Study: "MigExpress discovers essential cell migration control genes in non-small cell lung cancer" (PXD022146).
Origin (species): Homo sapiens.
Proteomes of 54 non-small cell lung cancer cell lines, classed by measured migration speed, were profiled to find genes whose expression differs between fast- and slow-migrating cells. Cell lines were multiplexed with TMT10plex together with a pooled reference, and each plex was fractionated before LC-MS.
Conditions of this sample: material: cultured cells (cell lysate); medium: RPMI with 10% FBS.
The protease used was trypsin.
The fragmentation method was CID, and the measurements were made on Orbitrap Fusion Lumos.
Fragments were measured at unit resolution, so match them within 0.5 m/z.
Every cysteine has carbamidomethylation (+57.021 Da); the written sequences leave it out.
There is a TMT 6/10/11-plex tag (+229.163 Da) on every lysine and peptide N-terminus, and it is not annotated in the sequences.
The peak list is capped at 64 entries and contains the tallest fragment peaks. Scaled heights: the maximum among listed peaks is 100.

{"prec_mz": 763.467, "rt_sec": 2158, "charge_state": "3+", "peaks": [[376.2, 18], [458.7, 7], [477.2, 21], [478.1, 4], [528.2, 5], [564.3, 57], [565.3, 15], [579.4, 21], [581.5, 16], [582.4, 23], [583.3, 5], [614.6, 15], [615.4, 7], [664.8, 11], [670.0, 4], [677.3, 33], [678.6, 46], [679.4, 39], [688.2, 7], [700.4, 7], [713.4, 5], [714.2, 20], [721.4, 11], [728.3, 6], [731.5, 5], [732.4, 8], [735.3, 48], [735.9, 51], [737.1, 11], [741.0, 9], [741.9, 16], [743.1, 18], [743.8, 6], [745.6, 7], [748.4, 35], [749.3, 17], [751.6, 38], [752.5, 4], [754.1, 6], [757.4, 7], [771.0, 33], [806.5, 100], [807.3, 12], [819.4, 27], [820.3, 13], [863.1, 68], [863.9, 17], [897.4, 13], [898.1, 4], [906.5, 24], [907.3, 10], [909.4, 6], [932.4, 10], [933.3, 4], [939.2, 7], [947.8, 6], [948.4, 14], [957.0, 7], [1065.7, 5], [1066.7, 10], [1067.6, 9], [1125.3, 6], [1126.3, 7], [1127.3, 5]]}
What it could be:
1. EKAELQAQLAALSTK (99%)
Bond coverage: 10 of 14; Protein's organism: Homo sapiens; Order not fixed by the main ion series: E1-A3, E4-Q6
What each peak is: y1 376.2, y2 477.2, y2 isotope 478.1, y3 564.3, y3 isotope 565.3, b6++ 579.4, b7++ 614.6, y4 677.3, b8++ 678.6, b9++ 735.9, y5 748.4, y5 isotope 749.3, y12++ 751.6, b10++ 771.0, b11++ 806.5, y6 819.4, y6 isotope 820.3, b12++ 863.1, b13-H2O++ 897.4, b13++ 906.5, y7 932.4, y7 isotope 933.3, b14-NH3++ or b14-H2O++ 948.4